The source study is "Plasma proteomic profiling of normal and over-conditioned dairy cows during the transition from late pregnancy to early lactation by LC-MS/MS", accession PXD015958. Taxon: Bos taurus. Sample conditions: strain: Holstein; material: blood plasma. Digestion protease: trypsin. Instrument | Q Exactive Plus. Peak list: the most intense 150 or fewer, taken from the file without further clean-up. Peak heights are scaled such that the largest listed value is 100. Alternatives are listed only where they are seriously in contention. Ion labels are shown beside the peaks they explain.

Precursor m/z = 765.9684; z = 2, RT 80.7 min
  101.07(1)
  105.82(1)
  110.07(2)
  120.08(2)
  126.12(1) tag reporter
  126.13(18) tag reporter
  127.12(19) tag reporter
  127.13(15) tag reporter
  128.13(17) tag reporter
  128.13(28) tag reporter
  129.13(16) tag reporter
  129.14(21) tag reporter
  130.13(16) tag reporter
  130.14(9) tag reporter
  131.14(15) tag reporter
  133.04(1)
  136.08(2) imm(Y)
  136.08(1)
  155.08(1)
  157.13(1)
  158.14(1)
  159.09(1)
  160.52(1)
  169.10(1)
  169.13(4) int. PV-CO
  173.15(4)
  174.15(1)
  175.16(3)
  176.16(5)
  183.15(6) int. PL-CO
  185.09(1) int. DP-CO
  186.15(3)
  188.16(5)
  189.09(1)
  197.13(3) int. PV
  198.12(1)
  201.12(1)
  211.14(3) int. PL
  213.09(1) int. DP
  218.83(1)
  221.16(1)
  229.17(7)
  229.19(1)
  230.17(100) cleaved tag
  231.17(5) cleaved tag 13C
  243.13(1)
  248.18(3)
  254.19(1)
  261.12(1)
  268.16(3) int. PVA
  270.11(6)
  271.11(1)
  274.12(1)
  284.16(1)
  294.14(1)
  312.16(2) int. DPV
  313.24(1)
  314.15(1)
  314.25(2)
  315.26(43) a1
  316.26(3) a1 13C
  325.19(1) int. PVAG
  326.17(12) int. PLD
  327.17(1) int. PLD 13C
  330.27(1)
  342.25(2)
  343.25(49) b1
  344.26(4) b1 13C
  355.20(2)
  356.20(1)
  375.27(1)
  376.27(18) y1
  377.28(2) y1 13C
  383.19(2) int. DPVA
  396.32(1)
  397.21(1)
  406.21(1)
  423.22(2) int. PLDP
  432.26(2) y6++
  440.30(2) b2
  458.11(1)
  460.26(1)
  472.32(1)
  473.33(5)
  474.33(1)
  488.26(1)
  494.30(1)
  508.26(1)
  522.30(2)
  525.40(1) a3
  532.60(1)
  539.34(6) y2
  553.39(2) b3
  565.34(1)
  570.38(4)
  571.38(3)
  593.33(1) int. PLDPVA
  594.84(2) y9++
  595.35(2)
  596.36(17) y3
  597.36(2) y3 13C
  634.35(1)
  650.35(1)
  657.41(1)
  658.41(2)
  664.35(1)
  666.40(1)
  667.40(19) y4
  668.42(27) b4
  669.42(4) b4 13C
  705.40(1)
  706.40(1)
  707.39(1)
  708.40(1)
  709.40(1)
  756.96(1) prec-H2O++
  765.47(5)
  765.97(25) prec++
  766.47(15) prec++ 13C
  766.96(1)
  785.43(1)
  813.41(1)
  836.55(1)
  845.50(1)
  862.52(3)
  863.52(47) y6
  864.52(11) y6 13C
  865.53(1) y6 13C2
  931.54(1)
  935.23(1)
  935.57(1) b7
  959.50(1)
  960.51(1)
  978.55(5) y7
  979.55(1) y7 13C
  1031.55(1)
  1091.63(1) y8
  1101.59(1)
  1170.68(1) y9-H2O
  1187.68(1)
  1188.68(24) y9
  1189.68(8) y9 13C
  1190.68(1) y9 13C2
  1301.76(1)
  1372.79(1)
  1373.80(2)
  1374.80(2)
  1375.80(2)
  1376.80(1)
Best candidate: (tmt)-IPLDPVAGYK(tmt)
How sure: 99%
Not ruled out: none close
Modified residues: a TMT 6/10/11-plex tag on the N-terminus and a TMT 6/10/11-plex tag on K10
Formula: C67[13C]8H121N13[15N]2O18
Monoisotopic mass: 1529.9223 Da
Mass error: -0.0 ppm
Bond coverage: 8 of 9
Taxon: Bos taurus
Termini: one end was not made by the enzyme
Stretches of unproven order: P5-V6